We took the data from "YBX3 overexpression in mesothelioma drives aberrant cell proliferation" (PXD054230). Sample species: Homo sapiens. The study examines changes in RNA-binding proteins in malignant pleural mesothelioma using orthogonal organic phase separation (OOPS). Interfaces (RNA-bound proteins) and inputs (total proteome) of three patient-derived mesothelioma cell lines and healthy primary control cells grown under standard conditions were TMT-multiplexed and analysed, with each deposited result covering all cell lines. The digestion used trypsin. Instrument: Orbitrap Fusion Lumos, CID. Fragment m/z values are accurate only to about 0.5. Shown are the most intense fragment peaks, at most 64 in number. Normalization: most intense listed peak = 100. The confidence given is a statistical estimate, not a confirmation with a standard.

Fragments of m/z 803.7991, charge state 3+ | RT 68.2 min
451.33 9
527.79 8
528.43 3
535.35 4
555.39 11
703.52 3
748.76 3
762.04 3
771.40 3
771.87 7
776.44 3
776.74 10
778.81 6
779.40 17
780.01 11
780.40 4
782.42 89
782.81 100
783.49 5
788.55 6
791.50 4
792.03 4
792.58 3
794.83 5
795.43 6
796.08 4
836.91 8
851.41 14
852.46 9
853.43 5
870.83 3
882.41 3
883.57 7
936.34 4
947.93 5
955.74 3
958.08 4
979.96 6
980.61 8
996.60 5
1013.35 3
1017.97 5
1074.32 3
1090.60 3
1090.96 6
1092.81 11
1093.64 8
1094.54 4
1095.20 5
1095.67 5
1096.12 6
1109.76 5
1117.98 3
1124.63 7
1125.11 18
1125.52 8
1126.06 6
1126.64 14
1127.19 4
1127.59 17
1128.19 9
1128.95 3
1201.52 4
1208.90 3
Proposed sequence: [TMTpro]-TEM[Oxidation]ENEFVLIK[TMTpro]K[TMTpro] (90%)
Modified residues: a TMTpro tag on the N-terminus, oxidation on M3, a TMTpro tag on K11 and a TMTpro tag on K12; Molecular formula: C90[13C]21H184N18[15N]6O31S; Precursor error: -2.2 ppm; Share of listed intensity explained: 12%; Bond coverage: 6 of 11; From protein: Keratin, type II cytoskeletal 8 (KRT8, P05787); Protein positions: 187-198; Organism: Homo sapiens; Residues whose order the peaks leave open: T1-E2, M3-F7
Explained peaks: 451.33 y1; 535.35 b2; 555.39 y4^2+; 883.57 y2; 996.60 y3; 1092.81 y4-17; 1093.64 y4-17 13C; 1109.76 y4; 1201.52 b7; 1208.90 y5